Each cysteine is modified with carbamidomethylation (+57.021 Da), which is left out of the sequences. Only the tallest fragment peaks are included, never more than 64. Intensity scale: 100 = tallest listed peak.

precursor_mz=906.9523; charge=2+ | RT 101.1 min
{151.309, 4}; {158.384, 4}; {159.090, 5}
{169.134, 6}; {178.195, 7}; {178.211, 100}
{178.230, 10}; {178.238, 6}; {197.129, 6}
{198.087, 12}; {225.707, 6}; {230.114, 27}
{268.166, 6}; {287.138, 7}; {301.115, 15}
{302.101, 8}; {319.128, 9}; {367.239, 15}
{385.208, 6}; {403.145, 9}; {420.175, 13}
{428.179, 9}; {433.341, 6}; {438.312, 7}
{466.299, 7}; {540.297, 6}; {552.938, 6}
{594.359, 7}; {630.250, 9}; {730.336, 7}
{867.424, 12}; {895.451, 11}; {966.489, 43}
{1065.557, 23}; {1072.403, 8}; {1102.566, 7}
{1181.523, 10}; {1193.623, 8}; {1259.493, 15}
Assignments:
- 319.128: y3+ +QGD
- 420.175: y4+ +T
- 197.129: b2+ +VP
- 367.239: b4+ +VA
- 466.299: b5+ +V
- 594.359: b6+ +Q
- 895.451: b9+ +GED
- 966.489: b10+ +A
- 1065.557: b11+ +V
- 1193.623: b12+ +Q
- 301.115: y3-H2O+
- 302.101: y3-NH3+
- 403.145: y4-NH3+
- 730.336: y7-H2O+
- 169.134: a2+
- 268.166: PVA internal
- 287.138: TQG internal
Sequence: VPVAVQGEDAVQSLTQGD
Estimated probability: 99%
Formula: C76H125N21O30 | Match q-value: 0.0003 | Measured neutral mass: 1811.890 Da | Specificity: one end was not made by the enzyme | Stretches of unproven order: V1-P2, V3-A4, G7-D9, S13-L14, Q16-D18

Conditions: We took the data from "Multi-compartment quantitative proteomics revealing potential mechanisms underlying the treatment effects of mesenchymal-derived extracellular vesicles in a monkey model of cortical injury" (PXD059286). The sample was taken from Macaca mulatta. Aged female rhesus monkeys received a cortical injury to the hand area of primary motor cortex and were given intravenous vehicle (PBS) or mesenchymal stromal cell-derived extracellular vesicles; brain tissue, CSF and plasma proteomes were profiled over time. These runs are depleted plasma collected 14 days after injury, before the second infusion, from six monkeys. Conditions of this sample: material: depleted plasma; health: cortical injury of primary motor cortex; time: 14 days after injury (before second infusion). The proteins were cleaved with trypsin. MS instrument: Orbitrap Fusion Lumos | fragmentation: HCD.